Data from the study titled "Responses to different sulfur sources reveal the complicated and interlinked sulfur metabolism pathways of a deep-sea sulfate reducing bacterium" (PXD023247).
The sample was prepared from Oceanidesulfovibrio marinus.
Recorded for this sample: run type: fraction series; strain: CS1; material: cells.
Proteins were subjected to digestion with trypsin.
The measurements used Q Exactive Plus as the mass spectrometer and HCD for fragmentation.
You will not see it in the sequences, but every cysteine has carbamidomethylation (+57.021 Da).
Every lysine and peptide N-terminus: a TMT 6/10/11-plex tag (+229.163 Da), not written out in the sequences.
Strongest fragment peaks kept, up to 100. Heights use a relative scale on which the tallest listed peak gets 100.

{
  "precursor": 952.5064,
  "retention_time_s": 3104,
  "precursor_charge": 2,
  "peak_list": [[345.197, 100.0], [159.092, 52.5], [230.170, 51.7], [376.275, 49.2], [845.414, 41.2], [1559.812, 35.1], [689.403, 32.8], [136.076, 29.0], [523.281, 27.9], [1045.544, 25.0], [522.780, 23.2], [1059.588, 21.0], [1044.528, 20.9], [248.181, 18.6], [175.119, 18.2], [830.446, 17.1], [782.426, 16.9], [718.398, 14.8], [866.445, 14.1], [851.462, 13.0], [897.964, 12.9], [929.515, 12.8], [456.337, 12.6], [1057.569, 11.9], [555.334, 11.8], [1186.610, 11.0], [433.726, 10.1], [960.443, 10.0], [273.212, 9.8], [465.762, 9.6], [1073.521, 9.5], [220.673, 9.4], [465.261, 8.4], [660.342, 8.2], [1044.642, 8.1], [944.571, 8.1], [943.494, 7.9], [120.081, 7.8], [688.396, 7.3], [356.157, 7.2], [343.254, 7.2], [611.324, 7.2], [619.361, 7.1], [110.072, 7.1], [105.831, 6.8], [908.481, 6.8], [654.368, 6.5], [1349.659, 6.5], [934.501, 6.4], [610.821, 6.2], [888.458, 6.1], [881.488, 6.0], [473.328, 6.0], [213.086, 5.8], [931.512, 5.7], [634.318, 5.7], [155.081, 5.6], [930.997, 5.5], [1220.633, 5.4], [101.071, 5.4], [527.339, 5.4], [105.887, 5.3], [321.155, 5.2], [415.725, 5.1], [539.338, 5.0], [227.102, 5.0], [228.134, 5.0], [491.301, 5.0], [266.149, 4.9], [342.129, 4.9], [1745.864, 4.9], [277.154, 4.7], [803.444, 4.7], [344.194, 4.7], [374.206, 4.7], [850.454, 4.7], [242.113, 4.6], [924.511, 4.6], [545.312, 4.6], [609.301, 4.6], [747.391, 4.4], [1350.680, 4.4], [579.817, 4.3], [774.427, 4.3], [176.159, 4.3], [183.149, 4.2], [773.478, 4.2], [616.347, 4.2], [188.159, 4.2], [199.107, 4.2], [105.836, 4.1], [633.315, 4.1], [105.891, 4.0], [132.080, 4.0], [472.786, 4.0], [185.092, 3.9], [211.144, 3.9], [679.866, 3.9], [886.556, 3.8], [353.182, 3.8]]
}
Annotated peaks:
175.119 → y1
845.414 → y7
960.443 → y8
1073.521 → y9
1186.610 → y10
1559.812 → y13
345.197 → b1
555.334 → b3
718.398 → b4
944.571 → b6
1059.588 → b7
321.155 → y2-NH3
527.339 → a3
943.494 → parent-H2O²⁺
374.206 → int. PLY
136.076 → imm. Y
230.170 → intact tag
Sequences that fit: {"DPLYLIDGSTYVYR": "99%"}
Modified residues: only the fixed ones
Calculated monoisotopic mass: 1902.9930 Da
Precursor error: +2.7 ppm
Explained intensity: 34%
Backbone bonds with an ion: 7 of 13
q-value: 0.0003
Precursor neutral mass: 1902.998 Da